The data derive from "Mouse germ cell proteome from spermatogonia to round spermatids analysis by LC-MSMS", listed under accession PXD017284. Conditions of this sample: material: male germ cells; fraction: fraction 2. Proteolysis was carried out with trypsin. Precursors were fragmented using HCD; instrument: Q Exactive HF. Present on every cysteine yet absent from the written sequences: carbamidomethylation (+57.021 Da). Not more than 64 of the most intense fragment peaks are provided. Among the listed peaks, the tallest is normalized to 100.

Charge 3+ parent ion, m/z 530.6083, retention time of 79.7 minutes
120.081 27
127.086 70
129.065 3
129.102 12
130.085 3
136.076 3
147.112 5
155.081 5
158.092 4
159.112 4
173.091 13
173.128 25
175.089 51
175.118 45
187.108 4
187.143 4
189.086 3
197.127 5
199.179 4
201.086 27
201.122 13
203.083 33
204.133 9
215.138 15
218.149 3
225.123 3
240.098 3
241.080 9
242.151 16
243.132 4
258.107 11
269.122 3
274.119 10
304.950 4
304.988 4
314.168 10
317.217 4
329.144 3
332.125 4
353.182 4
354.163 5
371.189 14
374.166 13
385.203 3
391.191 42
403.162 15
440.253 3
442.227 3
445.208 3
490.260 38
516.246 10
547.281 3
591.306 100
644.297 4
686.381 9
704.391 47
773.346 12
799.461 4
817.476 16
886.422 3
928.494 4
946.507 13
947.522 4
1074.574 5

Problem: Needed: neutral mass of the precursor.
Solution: From (m/z − 1.00728) × 3 we get 1588.803 Da.

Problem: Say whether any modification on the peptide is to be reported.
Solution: No modifications to list.

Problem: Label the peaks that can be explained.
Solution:
ion	m/z
y1	175.12
y3	391.19
y4	490.26
y5	591.31
y6	704.39
y7	817.48
y8	946.51
y9	1074.57
b2	203.08
b3	274.12
b4	403.16
b5	516.25
b6	644.30
b7	773.35
b8	886.42
y1-NH3	158.09
y3-NH3	374.17
y6-H2O	686.38
y7-H2O	799.46
a2	175.09
internal VS-CO	159.11
internal AE-CO	173.09
internal TV-CO	173.13
internal VS	187.11
internal LT-CO	187.14
internal LT-H2O	197.13
internal AE	201.09
internal TV	201.12
internal LT	215.14
internal EL-H2O	225.12
internal QE-H2O	240.10
internal EL	243.13
internal QE	258.11
internal AEL	314.17
internal MAE	332.13
internal ELQ-H2O	353.18
internal ELQ	371.19
internal AELQ	442.23
internal MAEL	445.21

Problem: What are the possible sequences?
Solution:
#1 AMAELQELLTVSER, 99%

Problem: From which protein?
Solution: Lysine-specific demethylase 5A (Kdm5a, Q3UXZ9), residues 941 to 954.

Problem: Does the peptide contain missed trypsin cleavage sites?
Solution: It has none.

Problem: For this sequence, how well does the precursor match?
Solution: theoretical_mz=530.6116; error=-6.3 ppm.